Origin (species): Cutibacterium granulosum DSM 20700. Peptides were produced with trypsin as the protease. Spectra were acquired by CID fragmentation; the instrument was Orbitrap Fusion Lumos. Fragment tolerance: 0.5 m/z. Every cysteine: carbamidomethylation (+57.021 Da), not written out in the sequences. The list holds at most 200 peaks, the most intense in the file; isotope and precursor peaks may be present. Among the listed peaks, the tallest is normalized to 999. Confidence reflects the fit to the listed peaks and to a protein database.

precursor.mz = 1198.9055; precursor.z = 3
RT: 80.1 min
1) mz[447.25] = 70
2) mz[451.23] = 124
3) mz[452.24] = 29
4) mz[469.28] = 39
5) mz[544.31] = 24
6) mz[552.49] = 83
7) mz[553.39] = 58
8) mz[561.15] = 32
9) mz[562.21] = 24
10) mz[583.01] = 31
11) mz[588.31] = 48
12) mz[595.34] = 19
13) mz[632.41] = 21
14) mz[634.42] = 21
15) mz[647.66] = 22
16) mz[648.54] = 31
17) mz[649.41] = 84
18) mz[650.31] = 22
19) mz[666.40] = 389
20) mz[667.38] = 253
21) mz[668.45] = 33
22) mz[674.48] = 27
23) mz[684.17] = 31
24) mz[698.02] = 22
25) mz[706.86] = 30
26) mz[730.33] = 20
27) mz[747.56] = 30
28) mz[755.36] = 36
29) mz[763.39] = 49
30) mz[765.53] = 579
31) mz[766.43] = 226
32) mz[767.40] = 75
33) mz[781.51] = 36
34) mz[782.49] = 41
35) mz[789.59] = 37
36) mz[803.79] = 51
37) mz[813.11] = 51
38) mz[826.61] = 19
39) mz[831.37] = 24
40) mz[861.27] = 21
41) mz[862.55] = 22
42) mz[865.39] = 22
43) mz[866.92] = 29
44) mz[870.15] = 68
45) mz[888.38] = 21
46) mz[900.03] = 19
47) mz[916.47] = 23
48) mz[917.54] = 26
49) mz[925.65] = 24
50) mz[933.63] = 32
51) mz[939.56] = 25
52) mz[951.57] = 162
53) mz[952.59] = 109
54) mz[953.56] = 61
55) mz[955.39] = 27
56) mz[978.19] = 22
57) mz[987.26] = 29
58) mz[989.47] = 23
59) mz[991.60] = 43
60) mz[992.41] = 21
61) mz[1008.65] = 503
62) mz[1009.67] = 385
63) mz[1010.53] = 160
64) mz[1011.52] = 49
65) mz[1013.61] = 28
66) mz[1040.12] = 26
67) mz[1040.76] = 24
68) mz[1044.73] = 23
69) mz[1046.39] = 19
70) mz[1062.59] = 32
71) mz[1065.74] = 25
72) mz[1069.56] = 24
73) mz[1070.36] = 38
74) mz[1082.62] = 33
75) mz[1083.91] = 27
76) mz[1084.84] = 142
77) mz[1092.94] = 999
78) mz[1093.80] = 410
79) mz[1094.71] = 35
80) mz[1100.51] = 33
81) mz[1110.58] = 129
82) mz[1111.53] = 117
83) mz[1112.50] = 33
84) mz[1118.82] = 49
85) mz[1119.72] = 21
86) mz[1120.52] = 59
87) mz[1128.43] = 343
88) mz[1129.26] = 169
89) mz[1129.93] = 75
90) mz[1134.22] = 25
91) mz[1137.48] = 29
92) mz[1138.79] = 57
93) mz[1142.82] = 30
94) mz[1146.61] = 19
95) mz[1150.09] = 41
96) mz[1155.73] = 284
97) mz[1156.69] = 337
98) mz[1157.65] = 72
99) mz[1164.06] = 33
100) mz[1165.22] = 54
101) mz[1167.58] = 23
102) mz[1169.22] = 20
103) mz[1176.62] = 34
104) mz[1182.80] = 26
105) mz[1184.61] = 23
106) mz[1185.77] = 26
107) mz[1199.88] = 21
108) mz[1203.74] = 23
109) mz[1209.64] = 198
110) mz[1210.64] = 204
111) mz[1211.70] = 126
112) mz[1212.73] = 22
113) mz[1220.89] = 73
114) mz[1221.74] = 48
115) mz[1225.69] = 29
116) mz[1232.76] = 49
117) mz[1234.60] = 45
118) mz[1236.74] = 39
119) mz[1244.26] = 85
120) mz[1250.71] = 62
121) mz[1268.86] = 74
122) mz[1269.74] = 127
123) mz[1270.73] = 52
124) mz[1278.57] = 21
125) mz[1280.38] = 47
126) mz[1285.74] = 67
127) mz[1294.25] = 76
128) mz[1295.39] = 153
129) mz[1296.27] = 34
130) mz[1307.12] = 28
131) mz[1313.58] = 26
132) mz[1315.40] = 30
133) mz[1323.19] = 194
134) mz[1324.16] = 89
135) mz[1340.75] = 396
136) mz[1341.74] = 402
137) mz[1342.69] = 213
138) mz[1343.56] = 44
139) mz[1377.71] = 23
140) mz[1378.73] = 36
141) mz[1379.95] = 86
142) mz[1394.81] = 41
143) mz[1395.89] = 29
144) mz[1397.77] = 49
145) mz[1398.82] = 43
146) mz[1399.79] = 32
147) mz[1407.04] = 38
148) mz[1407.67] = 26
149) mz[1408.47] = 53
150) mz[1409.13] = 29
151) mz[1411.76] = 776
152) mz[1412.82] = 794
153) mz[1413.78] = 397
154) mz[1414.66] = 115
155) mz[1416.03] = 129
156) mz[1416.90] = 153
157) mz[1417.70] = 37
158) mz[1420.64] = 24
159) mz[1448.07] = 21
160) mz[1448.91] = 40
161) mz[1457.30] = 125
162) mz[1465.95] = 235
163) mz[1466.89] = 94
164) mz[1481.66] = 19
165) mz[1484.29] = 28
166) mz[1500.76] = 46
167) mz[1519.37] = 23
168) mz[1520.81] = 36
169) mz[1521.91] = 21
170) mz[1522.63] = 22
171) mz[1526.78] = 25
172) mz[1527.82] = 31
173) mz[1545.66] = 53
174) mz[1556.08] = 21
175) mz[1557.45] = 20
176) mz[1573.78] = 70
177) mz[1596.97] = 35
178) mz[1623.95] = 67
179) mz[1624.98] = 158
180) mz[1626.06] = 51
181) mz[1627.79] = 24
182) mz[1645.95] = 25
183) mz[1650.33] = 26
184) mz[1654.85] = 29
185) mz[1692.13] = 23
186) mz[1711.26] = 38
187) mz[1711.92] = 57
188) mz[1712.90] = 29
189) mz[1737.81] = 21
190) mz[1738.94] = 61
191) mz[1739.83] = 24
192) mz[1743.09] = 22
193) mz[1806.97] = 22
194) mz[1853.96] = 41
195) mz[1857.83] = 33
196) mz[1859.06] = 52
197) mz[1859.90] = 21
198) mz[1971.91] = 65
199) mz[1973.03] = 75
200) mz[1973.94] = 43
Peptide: HLAWSWGSNAVMAPSFDNPEELFGWVNTYLR
Chance of being right: 98%
Other possibilities: nothing close
Explained intensity: 46% | Bond coverage: 18 of 30 | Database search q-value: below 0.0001 | Neutral mass: 3593.695 Da
Peak assignments:
451.23,y3+
552.49,y4+
666.40,y5+
765.53,y6+
951.57,y7+
1008.65,y8+
1155.73,y9+
1268.86,y10+
1397.77,y11+
1526.78,y12+
1623.95,y13+
1092.94,y18++
1128.43,y19++
595.34,b5+
781.51,b6+
1110.58,b10+
1209.64,b11+
1340.75,b12+
1411.76,b13+
1857.83,b17+
1971.91,b18+
1416.03,b25++
649.41,y5-NH3+
933.63,y7-H2O+
1269.74,y22-H2O++
452.24,y3+ M+1
650.31,y5-NH3+ M+1
766.43,y6+ M+1
952.59,y7+ M+1
1009.67,y8+ M+1
1341.74,b12+ M+1
1398.82,y11+ M+1
1412.82,b13+ M+1
1973.03,b18+ M+1